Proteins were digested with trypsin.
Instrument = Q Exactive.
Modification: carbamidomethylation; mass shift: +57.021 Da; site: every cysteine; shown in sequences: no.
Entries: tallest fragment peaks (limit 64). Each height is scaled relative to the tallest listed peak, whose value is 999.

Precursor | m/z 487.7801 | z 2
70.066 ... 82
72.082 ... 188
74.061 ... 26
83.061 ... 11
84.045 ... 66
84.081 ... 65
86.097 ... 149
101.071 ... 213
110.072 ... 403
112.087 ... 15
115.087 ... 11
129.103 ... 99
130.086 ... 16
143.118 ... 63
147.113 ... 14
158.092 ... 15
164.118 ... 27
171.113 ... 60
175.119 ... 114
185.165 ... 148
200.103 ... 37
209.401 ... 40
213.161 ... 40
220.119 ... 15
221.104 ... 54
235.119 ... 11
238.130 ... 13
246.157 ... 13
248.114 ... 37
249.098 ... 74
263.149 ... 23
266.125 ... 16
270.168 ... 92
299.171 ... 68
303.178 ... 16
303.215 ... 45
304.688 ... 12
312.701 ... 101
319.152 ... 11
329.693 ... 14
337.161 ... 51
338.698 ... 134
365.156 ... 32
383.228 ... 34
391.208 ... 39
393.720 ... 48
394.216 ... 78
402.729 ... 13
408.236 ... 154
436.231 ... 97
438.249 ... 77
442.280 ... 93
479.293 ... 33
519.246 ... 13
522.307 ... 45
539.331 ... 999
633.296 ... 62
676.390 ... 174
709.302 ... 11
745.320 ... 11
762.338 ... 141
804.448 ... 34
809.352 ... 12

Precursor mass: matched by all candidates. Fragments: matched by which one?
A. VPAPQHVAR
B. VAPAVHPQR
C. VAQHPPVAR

Answer: C (VAQHPPVAR). Matching b and y ions: 3 for A, 6 for B and 13 for C.

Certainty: almost certain
Annotation: y5 at 539.331, imm(H) at 110.072, imm(Q) at 101.071, imm(V) at 72.082, y6 at 676.390, a4 at 408.236, y6++ at 338.698, y1 at 175.119, b4 at 436.231, y4 at 442.280, y5++ at 270.168, imm(P) at 70.066, y7-NH3++ at 394.216, y8++ at 438.249, b3 at 299.171, imm(Q-NH3) at 84.045, a2 at 143.118, b2 at 171.113, AQH internal at 337.161, y5-NH3 at 522.307, AQ internal at 200.103, y7 at 804.448, QH internal at 266.125, imm(R-NH3) at 112.087, y1-NH3 at 158.092, y7++ at 402.729, y2 at 246.157, QH-CO internal at 238.130, HP internal at 235.119